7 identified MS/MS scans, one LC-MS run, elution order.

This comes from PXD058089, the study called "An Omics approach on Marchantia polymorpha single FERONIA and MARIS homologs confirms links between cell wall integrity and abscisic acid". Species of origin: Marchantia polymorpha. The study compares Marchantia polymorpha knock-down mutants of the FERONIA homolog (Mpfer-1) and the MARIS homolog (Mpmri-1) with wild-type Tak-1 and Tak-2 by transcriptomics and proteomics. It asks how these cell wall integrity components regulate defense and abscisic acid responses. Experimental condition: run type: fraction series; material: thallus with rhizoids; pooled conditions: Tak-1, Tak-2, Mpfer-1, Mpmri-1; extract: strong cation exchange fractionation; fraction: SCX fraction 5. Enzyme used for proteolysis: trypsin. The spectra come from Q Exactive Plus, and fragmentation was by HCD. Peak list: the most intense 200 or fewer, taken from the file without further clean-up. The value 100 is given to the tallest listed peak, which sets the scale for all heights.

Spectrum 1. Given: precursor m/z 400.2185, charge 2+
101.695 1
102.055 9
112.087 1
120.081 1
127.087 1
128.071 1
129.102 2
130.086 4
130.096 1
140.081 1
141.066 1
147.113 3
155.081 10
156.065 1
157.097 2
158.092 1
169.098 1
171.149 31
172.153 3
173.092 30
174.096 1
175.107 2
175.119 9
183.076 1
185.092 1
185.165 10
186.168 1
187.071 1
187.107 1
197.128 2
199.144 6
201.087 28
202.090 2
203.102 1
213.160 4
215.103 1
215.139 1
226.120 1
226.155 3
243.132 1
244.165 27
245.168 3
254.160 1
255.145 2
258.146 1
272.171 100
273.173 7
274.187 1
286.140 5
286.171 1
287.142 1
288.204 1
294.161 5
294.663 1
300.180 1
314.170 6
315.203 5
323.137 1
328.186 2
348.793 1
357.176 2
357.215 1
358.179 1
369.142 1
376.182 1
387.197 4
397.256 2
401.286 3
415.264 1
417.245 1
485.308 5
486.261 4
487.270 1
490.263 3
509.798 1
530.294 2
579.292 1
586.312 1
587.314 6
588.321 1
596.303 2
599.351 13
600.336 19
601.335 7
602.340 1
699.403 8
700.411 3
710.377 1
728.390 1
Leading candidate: AELVDPR
Conf.: 99%
Alternatives: none in contention
Precursor error: -1.4 ppm; Matched intensity: 54%; Backbone bonds with an ion: 6 of 6; Protein: Nudix hydrolase domain-containing protein (AXG93_1617s1230, A0A176W6P6)
Peaks accounted for: 102.06 (imm(E)) | 112.09 (imm(R-17)) | 158.09 (y1-17) | 173.09 (a2) | 174.10 (a2 iso1) | 175.12 (y1) | 183.08 (b2-18) | 185.17 (int LV-28) | 186.17 (int LV-28 iso1) | 187.11 (int VD-28) | 201.09 (b2) | 202.09 (b2 iso1) | 213.16 (int LV) | 215.10 (int VD) | 215.14 (int EL-28) | 243.13 (int EL) | 254.16 (y2-18) | 255.15 (y2-17) | 272.17 (y2) | 273.17 (y2 iso1) | 300.18 (y5^2) | 314.17 (b3) | 328.19 (int LVD) | 387.20 (y3) | 599.35 (y5) | 710.38 (y6-18) | 728.39 (y6)

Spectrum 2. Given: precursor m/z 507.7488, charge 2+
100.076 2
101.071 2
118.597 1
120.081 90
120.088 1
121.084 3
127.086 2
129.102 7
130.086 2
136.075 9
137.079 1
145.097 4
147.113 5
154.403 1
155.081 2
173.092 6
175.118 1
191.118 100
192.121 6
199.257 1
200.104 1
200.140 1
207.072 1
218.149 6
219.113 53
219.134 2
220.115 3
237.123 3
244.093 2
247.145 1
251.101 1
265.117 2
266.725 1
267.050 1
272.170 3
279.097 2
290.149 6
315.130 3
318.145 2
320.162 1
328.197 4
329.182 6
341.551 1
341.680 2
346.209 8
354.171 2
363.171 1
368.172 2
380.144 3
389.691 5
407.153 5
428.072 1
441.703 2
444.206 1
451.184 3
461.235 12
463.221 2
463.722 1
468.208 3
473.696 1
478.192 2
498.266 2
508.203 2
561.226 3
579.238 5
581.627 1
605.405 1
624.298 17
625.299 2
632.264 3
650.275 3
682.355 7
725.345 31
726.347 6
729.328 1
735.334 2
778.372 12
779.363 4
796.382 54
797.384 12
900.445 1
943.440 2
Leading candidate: AFATYDQAK
Conf.: 99%
Alternatives: none in contention
Precursor error: +1.2 ppm; Matched intensity: 89%; Backbone bonds with an ion: 7 of 8; Protein: Alpha-1,4 glucan phosphorylase (AXG93_1335s1250, A0A176W7D3)
Peaks accounted for: 101.07 (imm(Q)) | 120.08 (imm(F)) | 121.08 (imm(F) iso1) | 129.10 (y1-18) | 130.09 (y1-17) | 136.08 (imm(Y)) | 137.08 (imm(Y) iso1) | 145.10 (int AT-28) | 147.11 (y1) | 155.08 (int AT-18) | 173.09 (int AT) | 191.12 (a2) | 192.12 (a2 iso1) | 200.10 (int QA) | 200.14 (y2-18) | 218.15 (y2) | 219.11 (b2) | 220.12 (b2 iso1) | 237.12 (int TY-28) | 244.09 (int DQ) | 251.10 (int YD-28) | 265.12 (int TY) | 279.10 (int YD) | 290.15 (b3) | 315.13 (int DQA) | 320.16 (int FAT) | 328.20 (y3-18) | 329.18 (y3-17) | 346.21 (y3) | 354.17 (y6-18^2) | 380.14 (int TYD) | 389.69 (y7-18^2) | 407.15 (int YDQ) | 444.21 (y4-17) | 451.18 (int ATYD) | 461.24 (y4) | 463.22 (y8-18^2) | 463.72 (y8-18^2 iso1) | 478.19 (int YDQA) | 508.20 (int TYDQ) | 624.30 (y5) | 625.30 (y5 iso1) | 725.35 (y6) | 726.35 (y6 iso1) | 778.37 (y7-18) | 779.36 (y7-17) | 796.38 (y7) | 797.38 (y7 iso1)

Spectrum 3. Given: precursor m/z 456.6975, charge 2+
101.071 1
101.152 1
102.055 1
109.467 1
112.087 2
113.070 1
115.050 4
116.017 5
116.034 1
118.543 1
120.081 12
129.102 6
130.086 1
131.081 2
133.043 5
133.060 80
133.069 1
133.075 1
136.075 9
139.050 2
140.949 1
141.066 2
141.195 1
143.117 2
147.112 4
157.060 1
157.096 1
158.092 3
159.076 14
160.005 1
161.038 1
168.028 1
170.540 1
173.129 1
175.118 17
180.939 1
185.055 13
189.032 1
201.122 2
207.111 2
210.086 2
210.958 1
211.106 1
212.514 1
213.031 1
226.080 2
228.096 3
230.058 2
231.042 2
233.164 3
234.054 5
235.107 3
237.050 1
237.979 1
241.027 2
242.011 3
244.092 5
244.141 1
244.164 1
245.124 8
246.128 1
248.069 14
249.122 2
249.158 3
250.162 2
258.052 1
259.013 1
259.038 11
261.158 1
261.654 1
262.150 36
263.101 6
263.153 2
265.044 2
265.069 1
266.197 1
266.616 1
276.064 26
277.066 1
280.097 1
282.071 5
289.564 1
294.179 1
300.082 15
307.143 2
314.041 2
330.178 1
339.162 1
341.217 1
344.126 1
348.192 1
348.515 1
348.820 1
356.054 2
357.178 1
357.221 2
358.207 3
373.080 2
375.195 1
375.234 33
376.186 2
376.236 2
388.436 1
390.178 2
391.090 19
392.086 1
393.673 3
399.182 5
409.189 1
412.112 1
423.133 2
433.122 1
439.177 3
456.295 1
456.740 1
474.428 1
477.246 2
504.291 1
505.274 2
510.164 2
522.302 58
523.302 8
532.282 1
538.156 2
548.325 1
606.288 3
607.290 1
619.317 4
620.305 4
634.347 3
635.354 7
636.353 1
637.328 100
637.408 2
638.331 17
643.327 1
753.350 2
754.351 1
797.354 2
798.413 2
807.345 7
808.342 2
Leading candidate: DC[Carbamidomethyl]DFISR
Conf.: 99%
Alternatives: none in contention
Precursor error: -0.3 ppm; Matched intensity: 58%; Backbone bonds with an ion: 6 of 6
Peaks accounted for: 112.09 (imm(R-17)) | 120.08 (imm(F)) | 133.04 (imm(C(cam))) | 158.09 (y1-17) | 173.13 (int IS-28) | 175.12 (y1) | 201.12 (int IS) | 233.16 (int FI-28) | 235.11 (int DF-28) | 244.14 (y2-18) | 245.12 (y2-17) | 246.13 (y2-17 iso1) | 248.07 (a2) | 258.05 (b2-18) | 261.16 (int FI) | 261.65 (y4^2) | 262.15 (y2) | 263.10 (int DF) | 263.15 (y2 iso1) | 276.06 (b2) | 277.07 (b2 iso1) | 330.18 (int FIS-18) | 348.19 (int FIS) | 357.22 (y3-18) | 358.21 (y3-17) | 373.08 (b3-18) | 375.23 (y3) | 376.19 (int DFI) | 376.24 (y3 iso1) | 390.18 (y6-18^2) | 391.09 (b3) | 399.18 (y6^2) | 423.13 (int C[Carbamidomethyl]DF) | 504.29 (y4-18) | 505.27 (y4-17) | 510.16 (a4) | 522.30 (y4) | 523.30 (y4 iso1) | 538.16 (b4) | 619.32 (y5-18) | 620.31 (y5-17) | 637.33 (y5) | 638.33 (y5 iso1) | 797.35 (y6)

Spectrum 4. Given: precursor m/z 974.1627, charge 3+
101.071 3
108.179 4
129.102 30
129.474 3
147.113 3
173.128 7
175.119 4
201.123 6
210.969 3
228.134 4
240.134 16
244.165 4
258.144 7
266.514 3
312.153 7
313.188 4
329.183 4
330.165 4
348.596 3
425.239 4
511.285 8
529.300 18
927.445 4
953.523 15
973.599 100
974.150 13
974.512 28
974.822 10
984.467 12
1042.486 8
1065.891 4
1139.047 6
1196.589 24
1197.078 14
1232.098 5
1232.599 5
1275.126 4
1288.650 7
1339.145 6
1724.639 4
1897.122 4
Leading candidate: TVEKAPDVIPVVDEEEKPEESVEQKP
Conf.: 90%
Alternatives: none in contention
Precursor error: +2.1 ppm; Matched intensity: 42%; Backbone bonds with an ion: 8 of 25
Peaks accounted for: 101.07 (imm(Q)) | 173.13 (a2) | 201.12 (b2) | 240.13 (int EK-18) | 244.17 (y2) | 258.14 (int EK) | 312.15 (b3-18) | 329.18 (int EKA) | 330.17 (b3) | 425.24 (int PDVI) | 511.29 (b5-18) | 529.30 (b5) | 927.45 (y8-18) | 953.52 (b9) | 984.47 (y17^2) | 1042.49 (y9) | 1139.05 (y20-18^2) | 1196.59 (y21^2) | 1232.10 (y22^2) | 1232.60 (y22^2 iso1) | 1275.13 (b23^2) | 1339.15 (b24^2)

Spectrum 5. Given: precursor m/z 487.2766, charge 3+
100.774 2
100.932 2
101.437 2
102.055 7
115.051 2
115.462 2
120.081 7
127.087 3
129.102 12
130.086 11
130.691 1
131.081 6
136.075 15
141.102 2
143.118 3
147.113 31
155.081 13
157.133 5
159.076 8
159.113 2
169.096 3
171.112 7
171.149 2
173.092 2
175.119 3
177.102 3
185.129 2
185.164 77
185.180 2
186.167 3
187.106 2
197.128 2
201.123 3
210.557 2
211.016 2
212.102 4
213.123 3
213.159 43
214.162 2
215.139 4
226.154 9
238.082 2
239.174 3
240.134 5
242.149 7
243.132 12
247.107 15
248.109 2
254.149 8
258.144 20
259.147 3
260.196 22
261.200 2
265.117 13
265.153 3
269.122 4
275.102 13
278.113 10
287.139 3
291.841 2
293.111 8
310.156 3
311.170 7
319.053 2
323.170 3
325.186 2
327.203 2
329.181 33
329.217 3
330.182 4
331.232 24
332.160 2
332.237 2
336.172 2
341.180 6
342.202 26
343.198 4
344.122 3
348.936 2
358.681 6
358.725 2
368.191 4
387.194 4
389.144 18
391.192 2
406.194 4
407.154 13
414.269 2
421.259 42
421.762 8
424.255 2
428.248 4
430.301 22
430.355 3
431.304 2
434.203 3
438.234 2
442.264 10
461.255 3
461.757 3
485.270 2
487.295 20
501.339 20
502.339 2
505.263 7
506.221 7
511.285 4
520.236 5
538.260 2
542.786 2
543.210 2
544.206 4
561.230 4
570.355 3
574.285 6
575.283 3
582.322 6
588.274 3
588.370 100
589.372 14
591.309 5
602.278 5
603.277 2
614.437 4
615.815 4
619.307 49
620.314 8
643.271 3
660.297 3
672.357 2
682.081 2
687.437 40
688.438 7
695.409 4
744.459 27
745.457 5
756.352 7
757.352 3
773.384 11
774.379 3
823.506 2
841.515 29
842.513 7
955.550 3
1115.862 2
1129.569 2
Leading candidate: VIEYNPGVSAVAIK
Conf.: 99%
Alternatives: none in contention
Precursor error: -0.2 ppm; Matched intensity: 80%; Backbone bonds with an ion: 12 of 13
Peaks accounted for: 102.06 (imm(E)) | 127.09 (int PG-28) | 129.10 (y1-18) | 130.09 (y1-17) | 131.08 (int SA-28) | 136.08 (imm(Y)) | 143.12 (int AV-28) | 147.11 (y1) | 155.08 (int PG) | 157.13 (int AI-28) | 159.08 (int SA) | 159.11 (int VS-28) | 169.10 (int VS-18) | 171.11 (int AV) | 185.13 (int AI) | 185.16 (a2) | 186.17 (a2 iso1) | 187.11 (int VS) | 212.10 (int NP) | 213.16 (b2) | 214.16 (b2 iso1) | 215.14 (int IE-28) | 240.13 (int VSA-18) | 242.15 (int AVA) | 243.13 (int IE) | 254.15 (int PGV) | 258.14 (int VSA) | 259.15 (int VSA iso1) | 260.20 (y2) | 261.20 (y2 iso1) | 265.12 (int EY-28) | 269.12 (int NPG) | 275.10 (int EY-18) | 278.11 (int YN) | 293.11 (int EY) | 329.18 (int SAVA) | 330.18 (int SAVA iso1) | 331.23 (y3) | 332.24 (y3 iso1) | 341.18 (int PGVS) | 342.20 (b3) | 368.19 (int NPGV) | 389.14 (int EYN-18) | 406.19 (int IEY) | 407.15 (int EYN) | 421.26 (y9^2) | 421.76 (y9^2 iso1) | 430.30 (y4) | 431.30 (y4 iso1) | 501.34 (y5) | 502.34 (y5 iso1) | 505.26 (b4) | 511.29 (int PGVSAV) | 520.24 (int IEYN) | 570.36 (y6-18) | 588.37 (y6) | 589.37 (y6 iso1) | 591.31 (a5) | 602.28 (b5-17) | 603.28 (b5-17 iso1) | 615.82 (y12-17^2) | 619.31 (b5) | 620.31 (b5 iso1) | 672.36 (y13-17^2) | 687.44 (y7) | 688.44 (y7 iso1) | 744.46 (y8) | 745.46 (y8 iso1) | 756.35 (b7-17) | 757.35 (b7-17 iso1) | 773.38 (b7) | 823.51 (y9-18) | 841.52 (y9) | 842.51 (y9 iso1) | 955.55 (y10)

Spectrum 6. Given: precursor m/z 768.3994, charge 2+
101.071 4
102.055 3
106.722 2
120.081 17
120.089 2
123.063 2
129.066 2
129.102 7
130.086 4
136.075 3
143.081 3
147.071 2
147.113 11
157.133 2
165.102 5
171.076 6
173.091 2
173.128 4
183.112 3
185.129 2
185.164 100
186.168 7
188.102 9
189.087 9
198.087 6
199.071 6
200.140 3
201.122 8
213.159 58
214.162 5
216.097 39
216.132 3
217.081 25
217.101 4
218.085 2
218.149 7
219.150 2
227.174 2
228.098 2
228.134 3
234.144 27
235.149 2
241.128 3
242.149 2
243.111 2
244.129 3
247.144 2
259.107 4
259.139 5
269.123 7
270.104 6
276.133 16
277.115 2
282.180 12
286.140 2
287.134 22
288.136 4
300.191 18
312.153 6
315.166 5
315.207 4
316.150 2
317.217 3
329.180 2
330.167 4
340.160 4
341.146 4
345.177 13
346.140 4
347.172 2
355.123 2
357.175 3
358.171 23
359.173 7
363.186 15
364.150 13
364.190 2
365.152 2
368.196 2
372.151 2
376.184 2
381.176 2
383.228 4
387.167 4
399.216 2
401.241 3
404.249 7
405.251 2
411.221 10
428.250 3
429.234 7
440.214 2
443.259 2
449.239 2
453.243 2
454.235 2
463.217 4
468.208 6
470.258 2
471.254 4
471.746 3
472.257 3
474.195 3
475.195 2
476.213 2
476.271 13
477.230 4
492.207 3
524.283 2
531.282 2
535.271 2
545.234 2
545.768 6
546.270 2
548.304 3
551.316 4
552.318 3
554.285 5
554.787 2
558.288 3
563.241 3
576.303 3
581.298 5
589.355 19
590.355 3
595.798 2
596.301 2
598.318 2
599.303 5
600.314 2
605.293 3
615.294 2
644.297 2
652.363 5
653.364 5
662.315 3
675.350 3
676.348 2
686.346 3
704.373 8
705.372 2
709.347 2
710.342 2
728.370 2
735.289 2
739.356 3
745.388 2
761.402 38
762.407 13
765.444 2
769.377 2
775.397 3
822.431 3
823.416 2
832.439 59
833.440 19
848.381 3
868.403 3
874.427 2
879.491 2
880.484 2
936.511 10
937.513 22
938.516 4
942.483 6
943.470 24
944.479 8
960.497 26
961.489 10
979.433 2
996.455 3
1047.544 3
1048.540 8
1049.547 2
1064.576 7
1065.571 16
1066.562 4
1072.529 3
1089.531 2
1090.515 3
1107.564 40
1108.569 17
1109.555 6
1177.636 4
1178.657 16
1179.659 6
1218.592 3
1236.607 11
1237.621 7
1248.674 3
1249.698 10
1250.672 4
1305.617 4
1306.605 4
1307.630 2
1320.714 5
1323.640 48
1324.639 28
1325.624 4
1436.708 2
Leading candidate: VLSEFQAGDLLESK
Conf.: 99%
Alternatives: none in contention
Precursor error: -2.4 ppm; Matched intensity: 62%; Backbone bonds with an ion: 11 of 13
Peaks accounted for: 101.07 (imm(Q)) | 102.06 (imm(E)) | 120.08 (imm(F)) | 129.07 (int AG) | 129.10 (y1-18) | 130.09 (y1-17) | 147.11 (y1) | 173.13 (int LS-28) | 183.11 (int LS-18) | 185.16 (a2) | 186.17 (a2 iso1) | 189.09 (int SE-28) | 199.07 (int SE-18) | 201.12 (int LS) | 213.16 (b2) | 214.16 (b2 iso1) | 216.13 (y2-18) | 217.08 (int SE) | 218.09 (int SE iso1) | 227.17 (int LL) | 234.14 (y2) | 235.15 (y2 iso1) | 276.13 (int FQ) | 282.18 (b3-18) | 286.14 (int GDL) | 300.19 (b3) | 312.15 (int LSE-18) | 330.17 (int LSE) | 345.18 (y3-18) | 346.14 (int SEF-18) | 347.17 (int FQA) | 357.18 (int AGDL) | 363.19 (y3) | 364.15 (int SEF) | 364.19 (y3 iso1) | 365.15 (int SEF iso1) | 372.15 (int QAGD) | 401.24 (a4) | 411.22 (b4-18) | 429.23 (b4) | 471.75 (y9-18^2) | 476.21 (int EFQA) | 476.27 (y4) | 477.23 (int LSEF) | 492.21 (int SEFQ) | 545.77 (y10-17^2) | 546.27 (y10-17^2 iso1) | 548.30 (a5) | 554.29 (y10^2) | 554.79 (y10^2 iso1) | 558.29 (b5-18) | 576.30 (b5) | 589.36 (y5) | 590.36 (y5 iso1) | 686.35 (b6-18) | 761.40 (y7) | 762.41 (y7 iso1) | 775.40 (b7) | 832.44 (y8) | 833.44 (y8 iso1) | 942.48 (y9-18) | 943.47 (y9-17) | 944.48 (y9-17 iso1) | 960.50 (y9) | 1107.56 (y10) | 1108.57 (y10 iso1) | 1218.59 (y11-18) | 1236.61 (y11) | 1237.62 (y11 iso1) | 1305.62 (y12-18) | 1306.61 (y12-17) | 1323.64 (y12) | 1324.64 (y12 iso1)
Probably mixed in: NTAALQGNITFSVAK (2+, m/z 767.92): 216.10 (b2) | 218.15 (y2) | 287.13 (b3) | 317.22 (y3) | 358.17 (b4) | 404.25 (y4) | 471.25 (b5) | 551.32 (y5) | 652.36 (y6) | 765.44 (y7) | 879.49 (y8) | 936.51 (y9) | 1064.58 (y10)

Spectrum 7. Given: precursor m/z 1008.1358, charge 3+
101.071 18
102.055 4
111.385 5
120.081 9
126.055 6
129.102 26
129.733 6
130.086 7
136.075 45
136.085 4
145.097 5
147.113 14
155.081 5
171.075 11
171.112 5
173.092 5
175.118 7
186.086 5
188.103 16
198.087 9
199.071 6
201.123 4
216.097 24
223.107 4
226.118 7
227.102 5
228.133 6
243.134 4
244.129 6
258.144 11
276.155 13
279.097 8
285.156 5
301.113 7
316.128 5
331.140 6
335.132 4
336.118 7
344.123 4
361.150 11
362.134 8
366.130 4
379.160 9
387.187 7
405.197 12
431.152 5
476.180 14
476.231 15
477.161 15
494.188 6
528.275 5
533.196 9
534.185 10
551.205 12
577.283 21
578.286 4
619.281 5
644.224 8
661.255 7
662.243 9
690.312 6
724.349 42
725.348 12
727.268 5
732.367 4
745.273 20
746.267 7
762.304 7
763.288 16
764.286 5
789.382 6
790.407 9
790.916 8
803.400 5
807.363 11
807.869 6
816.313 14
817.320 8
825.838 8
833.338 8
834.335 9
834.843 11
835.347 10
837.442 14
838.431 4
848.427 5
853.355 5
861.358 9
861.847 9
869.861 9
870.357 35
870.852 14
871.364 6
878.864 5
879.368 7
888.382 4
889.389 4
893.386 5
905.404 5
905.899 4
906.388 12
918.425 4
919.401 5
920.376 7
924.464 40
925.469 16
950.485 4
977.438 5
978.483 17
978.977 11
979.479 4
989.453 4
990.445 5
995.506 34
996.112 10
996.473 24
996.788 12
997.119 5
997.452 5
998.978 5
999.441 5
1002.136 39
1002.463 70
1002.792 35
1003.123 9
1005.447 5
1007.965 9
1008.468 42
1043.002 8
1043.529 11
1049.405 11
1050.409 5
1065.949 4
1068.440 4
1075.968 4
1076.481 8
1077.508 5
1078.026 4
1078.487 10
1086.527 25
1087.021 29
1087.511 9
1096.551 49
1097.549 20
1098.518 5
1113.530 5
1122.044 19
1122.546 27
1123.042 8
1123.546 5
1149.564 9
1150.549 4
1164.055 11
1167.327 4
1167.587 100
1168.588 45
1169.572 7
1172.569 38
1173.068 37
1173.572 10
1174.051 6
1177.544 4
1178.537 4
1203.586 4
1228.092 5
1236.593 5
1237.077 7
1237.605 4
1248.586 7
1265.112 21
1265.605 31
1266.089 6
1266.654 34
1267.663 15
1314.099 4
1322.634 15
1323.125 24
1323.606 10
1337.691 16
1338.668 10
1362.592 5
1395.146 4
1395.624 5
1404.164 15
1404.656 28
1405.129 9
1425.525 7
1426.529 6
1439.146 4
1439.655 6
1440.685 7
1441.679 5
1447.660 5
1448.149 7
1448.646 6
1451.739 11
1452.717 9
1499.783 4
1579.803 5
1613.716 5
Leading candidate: QSYDGQTASEGGFDKNAVATASIFTAEEK
Conf.: 99%
Alternatives: none in contention
Precursor error: +0.5 ppm; Matched intensity: 73%; Backbone bonds with an ion: 25 of 28
Peaks accounted for: 101.07 (a1) | 102.06 (imm(E)) | 120.08 (imm(F)) | 129.10 (y1-18) | 130.09 (y1-17) | 136.08 (imm(Y)) | 145.10 (int TA-28) | 147.11 (y1) | 155.08 (int TA-18) | 171.11 (int AV) | 173.09 (int TA) | 186.09 (int GQ) | 188.10 (a2) | 198.09 (b2-18) | 199.07 (b2-17) | 201.12 (int SI) | 216.10 (b2) | 244.13 (int DK) | 258.14 (y2-18) | 276.16 (y2) | 279.10 (int YD) | 285.16 (int NAV) | 301.11 (int DGQ) | 336.12 (int YDG) | 361.15 (b3-18) | 362.13 (b3-17) | 366.13 (int SYD) | 379.16 (b3) | 387.19 (y3-18) | 405.20 (y3) | 476.18 (b4-18) | 476.23 (y4) | 477.16 (b4-17) | 494.19 (b4) | 533.20 (b5-18) | 534.19 (b5-17) | 551.21 (b5) | 577.28 (y5) | 578.29 (y5 iso1) | 661.26 (b6-18) | 662.24 (b6-17) | 724.35 (y6) | 725.35 (y6 iso1) | 762.30 (b7-18) | 763.29 (b7-17) | 764.29 (b7-17 iso1) | 790.41 (y15^2) | 833.34 (b8-18) | 834.34 (b8-17) | 834.84 (b16-17^2) | 835.35 (b16-17^2 iso1) | 837.44 (y7) | 869.86 (b17-18^2) | 870.36 (b17-17^2) | 870.85 (b17-17^2 iso1) | 878.86 (b17^2) | 879.37 (b17^2 iso1) | 919.40 (b18-18^2) | 920.38 (b9-18) | 924.46 (y8) | 925.47 (y8 iso1) | 978.48 (y19^2) | 978.98 (y19^2 iso1) | 979.48 (y19^2 iso2) | 995.51 (y9) | 1002.14 (parent-18^3) | 1002.46 (parent-18^3 iso1) | 1002.79 (parent-18^3 iso2) | 1003.12 (parent-18^3 iso3) | 1005.45 (b20-18^2) | 1043.00 (y20^2) | 1049.41 (b10-18) | 1050.41 (b10-18 iso1) | 1077.51 (y21-18^2) | 1078.03 (y21-17^2) | 1086.53 (y21^2) | 1087.02 (y21^2 iso1) | 1096.55 (y10) | 1097.55 (y10 iso1) | 1113.53 (y22-17^2) | 1122.04 (y22^2) | 1122.55 (y22^2 iso1) | 1123.04 (y22^2 iso2) | 1123.55 (y22^2 iso3) | 1149.56 (y11-18) | 1150.55 (y11-17) | 1164.06 (y23-17^2) | 1167.59 (y11) | 1168.59 (y11 iso1) | 1172.57 (y23^2) | 1173.07 (y23^2 iso1) | 1173.57 (y23^2 iso2) | 1228.09 (y24-17^2) | 1236.59 (y24^2) | 1265.11 (y25^2) | 1265.61 (y25^2 iso1) | 1266.65 (y12) | 1267.66 (y12 iso1) | 1314.10 (y26-17^2) | 1322.63 (y26^2) | 1323.13 (y26^2 iso1) | 1337.69 (y13) | 1395.15 (y27-18^2) | 1395.62 (y27-17^2) | 1404.16 (y27^2) | 1404.66 (y27^2 iso1) | 1439.15 (y28-17^2) | 1439.66 (y28-17^2 iso1) | 1447.66 (y28^2) | 1451.74 (y14)